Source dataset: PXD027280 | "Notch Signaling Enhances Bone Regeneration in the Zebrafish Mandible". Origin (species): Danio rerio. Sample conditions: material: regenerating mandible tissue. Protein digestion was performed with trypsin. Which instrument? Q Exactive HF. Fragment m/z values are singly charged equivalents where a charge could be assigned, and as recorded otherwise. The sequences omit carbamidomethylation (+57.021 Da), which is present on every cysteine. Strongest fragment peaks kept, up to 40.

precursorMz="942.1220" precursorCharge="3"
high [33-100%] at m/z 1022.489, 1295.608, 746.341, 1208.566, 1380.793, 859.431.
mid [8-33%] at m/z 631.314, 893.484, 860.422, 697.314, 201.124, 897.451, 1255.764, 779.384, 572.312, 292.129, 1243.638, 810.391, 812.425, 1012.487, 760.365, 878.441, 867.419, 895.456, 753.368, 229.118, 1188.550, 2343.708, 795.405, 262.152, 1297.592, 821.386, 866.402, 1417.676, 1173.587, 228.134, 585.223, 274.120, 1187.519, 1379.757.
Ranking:
1. EFHLLATVFDENLSWYLDDNINR (90%)
Chemical formula: C129H186N32O40
Theoretical neutral mass: 2823.3504 Da
Mass error: -2.2 ppm
Species: Danio rerio
Measured neutral mass: 2823.344 Da
Order not shown by the fragments: E1-T7, V8-D10, E11-L13, D19-R23
Fragment matches: 201.12 = internal TV, 228.13 = internal NL, 229.12 = internal LD, 274.12 = internal SW, 631.31 = y5+, 746.34 = y6+, 812.43 = b7+, 859.43 = y7+, 893.48 = b8-H2O+, 1022.49 = y8+, 1173.59 = b10+, 1208.57 = y9+, 1295.61 = y10+